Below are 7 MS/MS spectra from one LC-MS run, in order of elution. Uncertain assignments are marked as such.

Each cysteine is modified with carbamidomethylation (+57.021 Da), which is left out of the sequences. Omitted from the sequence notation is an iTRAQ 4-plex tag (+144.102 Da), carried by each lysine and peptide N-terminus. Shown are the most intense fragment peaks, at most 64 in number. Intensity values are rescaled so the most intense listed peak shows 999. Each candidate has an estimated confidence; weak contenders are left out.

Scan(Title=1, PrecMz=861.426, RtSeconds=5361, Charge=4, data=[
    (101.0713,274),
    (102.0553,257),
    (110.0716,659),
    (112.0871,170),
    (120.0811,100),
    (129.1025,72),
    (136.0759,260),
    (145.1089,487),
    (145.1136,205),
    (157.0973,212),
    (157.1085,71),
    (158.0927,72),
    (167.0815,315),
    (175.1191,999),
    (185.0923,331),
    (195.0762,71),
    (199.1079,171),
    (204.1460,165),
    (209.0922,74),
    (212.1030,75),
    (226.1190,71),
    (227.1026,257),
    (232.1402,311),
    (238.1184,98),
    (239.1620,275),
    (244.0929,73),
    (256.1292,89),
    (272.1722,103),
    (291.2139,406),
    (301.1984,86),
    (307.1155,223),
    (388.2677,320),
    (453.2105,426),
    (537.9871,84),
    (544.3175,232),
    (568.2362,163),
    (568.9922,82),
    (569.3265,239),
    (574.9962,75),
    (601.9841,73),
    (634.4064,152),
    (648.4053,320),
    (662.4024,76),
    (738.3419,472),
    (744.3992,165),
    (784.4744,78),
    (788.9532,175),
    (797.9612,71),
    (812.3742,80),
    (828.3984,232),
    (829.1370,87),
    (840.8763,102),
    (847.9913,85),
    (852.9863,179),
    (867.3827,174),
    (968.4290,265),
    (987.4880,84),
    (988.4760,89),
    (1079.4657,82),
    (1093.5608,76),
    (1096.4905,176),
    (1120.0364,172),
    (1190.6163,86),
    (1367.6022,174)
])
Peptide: none found

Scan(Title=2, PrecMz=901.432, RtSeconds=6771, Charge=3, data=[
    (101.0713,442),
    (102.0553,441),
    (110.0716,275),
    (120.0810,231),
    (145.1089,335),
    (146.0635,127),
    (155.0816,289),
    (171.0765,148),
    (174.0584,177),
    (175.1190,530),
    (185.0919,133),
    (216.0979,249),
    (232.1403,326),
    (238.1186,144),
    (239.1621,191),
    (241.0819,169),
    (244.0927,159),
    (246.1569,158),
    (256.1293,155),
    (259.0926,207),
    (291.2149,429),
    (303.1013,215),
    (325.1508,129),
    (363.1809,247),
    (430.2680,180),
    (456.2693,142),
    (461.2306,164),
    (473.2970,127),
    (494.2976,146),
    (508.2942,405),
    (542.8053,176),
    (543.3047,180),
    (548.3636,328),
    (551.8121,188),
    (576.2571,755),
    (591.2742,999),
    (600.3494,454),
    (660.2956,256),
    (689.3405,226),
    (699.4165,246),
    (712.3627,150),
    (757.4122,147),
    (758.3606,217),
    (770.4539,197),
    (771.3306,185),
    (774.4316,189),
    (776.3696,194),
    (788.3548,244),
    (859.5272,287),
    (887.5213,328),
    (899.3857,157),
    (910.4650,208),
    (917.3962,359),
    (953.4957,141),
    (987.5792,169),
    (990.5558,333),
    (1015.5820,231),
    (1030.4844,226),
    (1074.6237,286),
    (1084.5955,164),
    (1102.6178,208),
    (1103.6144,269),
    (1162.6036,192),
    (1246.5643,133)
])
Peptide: unassigned

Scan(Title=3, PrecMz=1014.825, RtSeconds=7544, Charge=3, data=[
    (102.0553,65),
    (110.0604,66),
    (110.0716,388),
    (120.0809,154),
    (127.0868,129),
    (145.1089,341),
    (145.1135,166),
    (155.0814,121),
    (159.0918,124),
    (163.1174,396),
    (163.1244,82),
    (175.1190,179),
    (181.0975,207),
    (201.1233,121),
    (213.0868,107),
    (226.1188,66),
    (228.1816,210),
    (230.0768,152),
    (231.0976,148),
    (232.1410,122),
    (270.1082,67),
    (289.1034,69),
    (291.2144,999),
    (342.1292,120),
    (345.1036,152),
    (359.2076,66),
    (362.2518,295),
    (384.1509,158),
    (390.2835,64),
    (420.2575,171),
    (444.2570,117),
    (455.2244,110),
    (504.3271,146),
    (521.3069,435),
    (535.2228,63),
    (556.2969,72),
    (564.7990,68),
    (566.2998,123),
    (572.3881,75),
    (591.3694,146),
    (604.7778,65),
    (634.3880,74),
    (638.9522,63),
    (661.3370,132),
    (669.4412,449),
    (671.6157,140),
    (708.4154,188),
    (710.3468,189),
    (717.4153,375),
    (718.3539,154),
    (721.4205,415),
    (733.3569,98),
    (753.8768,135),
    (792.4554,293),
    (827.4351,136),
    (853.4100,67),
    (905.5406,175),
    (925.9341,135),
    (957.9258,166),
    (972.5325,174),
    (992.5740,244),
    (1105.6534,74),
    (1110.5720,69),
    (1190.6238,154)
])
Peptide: no confident match

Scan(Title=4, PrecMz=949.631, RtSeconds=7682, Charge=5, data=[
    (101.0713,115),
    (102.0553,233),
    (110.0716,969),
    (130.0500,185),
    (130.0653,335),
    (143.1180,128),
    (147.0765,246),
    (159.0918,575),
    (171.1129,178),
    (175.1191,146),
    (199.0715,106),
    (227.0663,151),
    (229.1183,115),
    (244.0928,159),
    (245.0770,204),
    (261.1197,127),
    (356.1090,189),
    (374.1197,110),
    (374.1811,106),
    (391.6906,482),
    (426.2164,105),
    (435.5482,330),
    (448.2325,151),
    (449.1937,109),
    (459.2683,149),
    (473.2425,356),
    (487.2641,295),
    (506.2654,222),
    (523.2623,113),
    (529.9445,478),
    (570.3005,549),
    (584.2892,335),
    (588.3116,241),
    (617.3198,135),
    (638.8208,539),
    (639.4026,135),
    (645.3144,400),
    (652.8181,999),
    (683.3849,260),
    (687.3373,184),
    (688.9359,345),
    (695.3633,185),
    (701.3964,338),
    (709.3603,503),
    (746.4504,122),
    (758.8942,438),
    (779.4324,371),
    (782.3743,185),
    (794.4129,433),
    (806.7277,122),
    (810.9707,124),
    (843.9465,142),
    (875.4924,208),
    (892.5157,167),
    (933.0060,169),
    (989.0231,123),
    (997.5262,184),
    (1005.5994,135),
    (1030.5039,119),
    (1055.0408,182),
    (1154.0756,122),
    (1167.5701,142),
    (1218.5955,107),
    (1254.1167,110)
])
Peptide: no peptide assigned

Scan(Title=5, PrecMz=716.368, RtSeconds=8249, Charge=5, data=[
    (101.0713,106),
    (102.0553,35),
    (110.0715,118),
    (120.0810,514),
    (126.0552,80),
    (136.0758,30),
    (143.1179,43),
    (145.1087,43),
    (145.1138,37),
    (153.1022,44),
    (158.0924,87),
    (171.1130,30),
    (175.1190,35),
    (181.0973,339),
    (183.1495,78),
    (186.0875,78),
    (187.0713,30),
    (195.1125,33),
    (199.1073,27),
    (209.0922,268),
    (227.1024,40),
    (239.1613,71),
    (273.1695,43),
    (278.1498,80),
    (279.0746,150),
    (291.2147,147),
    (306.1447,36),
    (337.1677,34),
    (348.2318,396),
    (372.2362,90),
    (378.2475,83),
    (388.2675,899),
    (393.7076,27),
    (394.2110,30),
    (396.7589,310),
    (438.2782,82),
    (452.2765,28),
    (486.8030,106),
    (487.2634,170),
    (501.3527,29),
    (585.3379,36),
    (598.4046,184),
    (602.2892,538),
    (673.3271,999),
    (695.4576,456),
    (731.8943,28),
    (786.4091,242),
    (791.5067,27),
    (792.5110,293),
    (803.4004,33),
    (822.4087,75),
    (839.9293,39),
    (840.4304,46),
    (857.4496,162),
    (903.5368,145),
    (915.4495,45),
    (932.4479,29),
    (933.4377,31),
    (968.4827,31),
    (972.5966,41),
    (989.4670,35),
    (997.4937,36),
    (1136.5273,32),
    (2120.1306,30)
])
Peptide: unknown

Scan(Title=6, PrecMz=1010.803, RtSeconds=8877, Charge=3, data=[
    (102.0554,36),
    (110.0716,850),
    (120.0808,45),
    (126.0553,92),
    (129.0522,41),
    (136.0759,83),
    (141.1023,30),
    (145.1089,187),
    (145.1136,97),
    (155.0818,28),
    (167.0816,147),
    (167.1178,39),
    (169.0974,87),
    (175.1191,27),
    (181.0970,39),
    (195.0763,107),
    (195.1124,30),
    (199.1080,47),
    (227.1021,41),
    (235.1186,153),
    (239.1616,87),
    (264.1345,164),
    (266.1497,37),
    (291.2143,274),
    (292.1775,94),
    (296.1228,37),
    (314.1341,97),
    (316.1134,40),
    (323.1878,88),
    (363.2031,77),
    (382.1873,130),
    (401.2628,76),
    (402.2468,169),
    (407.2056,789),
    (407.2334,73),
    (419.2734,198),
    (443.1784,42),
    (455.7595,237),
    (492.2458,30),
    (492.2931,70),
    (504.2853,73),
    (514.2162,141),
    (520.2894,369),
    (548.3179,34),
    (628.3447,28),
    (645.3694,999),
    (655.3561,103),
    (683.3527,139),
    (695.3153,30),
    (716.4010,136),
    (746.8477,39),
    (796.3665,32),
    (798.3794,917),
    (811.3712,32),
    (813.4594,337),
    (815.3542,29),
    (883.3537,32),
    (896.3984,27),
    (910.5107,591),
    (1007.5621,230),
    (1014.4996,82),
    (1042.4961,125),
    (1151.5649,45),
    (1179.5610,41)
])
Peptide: no peptide assigned

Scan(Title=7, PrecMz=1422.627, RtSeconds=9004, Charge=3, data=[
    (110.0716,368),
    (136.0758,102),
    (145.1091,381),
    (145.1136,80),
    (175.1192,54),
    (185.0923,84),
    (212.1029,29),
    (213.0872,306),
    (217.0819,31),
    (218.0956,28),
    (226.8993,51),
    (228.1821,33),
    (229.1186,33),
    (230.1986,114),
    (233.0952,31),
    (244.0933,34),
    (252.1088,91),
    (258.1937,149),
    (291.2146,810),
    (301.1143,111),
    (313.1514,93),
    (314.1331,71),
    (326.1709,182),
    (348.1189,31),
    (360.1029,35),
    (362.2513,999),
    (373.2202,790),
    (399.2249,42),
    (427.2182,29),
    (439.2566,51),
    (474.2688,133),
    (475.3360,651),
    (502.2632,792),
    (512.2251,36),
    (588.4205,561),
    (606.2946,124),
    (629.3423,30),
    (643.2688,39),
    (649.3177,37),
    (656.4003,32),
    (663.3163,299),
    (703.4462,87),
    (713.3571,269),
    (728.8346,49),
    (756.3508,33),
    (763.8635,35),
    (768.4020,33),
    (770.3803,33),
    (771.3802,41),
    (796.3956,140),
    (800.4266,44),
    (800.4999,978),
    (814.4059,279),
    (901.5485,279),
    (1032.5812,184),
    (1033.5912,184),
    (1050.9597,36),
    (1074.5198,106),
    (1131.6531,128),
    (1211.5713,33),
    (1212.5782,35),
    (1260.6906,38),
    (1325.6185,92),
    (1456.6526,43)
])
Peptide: no reliable match

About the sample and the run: Sampled organism(s): Mus musculus. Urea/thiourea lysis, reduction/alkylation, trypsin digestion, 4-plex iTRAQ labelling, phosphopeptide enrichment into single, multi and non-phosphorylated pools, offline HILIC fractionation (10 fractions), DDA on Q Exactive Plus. Conditions of this sample: material: primary astrocytes; extract: singly phosphorylated peptides; fraction: 2. Protein digestion was performed with trypsin.